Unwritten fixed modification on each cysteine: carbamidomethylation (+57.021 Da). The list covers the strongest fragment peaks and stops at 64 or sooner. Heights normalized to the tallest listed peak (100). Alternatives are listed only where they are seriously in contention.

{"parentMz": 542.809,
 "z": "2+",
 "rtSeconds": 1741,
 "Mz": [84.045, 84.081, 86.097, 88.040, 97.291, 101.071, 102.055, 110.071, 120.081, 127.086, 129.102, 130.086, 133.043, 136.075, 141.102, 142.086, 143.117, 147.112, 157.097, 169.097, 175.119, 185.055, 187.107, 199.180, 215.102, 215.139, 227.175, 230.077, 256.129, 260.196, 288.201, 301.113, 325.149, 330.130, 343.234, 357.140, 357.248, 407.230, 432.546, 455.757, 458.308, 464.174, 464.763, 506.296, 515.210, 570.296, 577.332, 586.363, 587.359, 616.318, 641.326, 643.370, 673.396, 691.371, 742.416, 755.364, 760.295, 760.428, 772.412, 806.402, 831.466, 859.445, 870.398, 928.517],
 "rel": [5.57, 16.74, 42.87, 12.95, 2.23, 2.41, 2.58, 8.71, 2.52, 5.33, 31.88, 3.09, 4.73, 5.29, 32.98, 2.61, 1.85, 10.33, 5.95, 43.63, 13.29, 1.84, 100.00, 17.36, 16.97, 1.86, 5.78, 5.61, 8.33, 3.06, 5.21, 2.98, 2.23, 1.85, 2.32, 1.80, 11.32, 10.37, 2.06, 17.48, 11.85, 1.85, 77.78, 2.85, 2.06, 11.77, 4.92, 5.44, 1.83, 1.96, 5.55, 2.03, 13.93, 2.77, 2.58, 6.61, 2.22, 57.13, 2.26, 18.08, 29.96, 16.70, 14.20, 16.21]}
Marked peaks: y1 175.12, y2 288.20, y4 458.31, y5 586.36, y6 673.40, y7 760.43, y8 831.47, y9 928.52, y9^2+ 464.76, b2 157.10, y7-H2O 742.42, y8-H2O^2+ 407.23, y9-H2O^2+ 455.76, a2 129.10, int. PA-CO 141.10, int. PA 169.10, int. IL-CO 199.18, int. IL 227.18, int. PAS 256.13, imm. Q-NH3 84.05, imm. L/I 86.10, imm. Q 101.07
Proposed sequence: GVPASSQGILR [0.99]
Modifications: none
Formula: C46H81N15O15
Matched intensity: 58%
Cleavages seen: 8 of 10
Taxon: Toxoplasma gondii
Precursor neutral mass: 1083.603 Da
Further peaks fit a co-eluting peptide: DVDNAYM[Oxidation]IK, 2+, precursor 542.75. Ions: y1 147.11, b2 215.10, y2 260.20, b3 330.13, b5 515.21, y4 570.30, y5 641.33, y7 870.40

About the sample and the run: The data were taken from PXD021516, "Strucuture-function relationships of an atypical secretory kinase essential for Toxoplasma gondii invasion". The sample analysed here came from Toxoplasma gondii GT1. RON4 immunoprecipitate run into SDS-PAGE gel, in-gel trypsin digestion, nanoLC (Easy nLC 1000, C18) on Q Exactive Plus Orbitrap. Protein digestion was performed with trypsin. Spectrometer: Q Exactive Plus.